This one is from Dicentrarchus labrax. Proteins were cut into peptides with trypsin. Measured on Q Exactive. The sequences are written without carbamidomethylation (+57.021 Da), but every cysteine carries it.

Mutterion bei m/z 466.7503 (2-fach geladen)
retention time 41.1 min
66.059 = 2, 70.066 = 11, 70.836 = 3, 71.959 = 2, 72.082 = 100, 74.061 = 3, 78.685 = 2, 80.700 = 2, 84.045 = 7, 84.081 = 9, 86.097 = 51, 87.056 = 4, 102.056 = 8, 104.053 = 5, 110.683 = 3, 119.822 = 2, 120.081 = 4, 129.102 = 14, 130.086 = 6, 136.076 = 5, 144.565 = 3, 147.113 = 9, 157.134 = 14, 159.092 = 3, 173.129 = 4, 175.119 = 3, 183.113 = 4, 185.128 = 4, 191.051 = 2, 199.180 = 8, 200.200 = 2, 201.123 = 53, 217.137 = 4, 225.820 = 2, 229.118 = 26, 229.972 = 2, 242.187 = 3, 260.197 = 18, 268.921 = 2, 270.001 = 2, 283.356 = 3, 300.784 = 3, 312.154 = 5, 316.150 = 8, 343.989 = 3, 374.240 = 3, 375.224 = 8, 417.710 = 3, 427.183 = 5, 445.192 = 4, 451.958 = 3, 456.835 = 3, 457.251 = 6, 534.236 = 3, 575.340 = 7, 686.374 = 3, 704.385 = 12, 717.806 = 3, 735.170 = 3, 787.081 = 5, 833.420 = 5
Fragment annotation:
imm V	72.082
imm E-H2O	84.045
imm K-NH3	84.081
imm L/I	86.097
imm E	102.056
y1-H2O	129.102
y1-NH3	130.086
y1	147.113
a2	201.123
b2	229.118
y2-H2O	242.187
y2	260.197
int(SLD)	316.150
y3	375.224
b4-H2O	427.183
b4	445.192
y5	575.340
y6-H2O	686.374
y6	704.385
y7	833.420
Plausible peptides: {"VEESLDLK": 0.99}
Formula: C40H69N9O16
Calculated monoisotopic mass: 931.4862 Da
Protein match: Antithrombin-III (serpinc1, A0A8P4GC31)
Measured neutral mass: 931.486 Da
Stretches of unproven order: none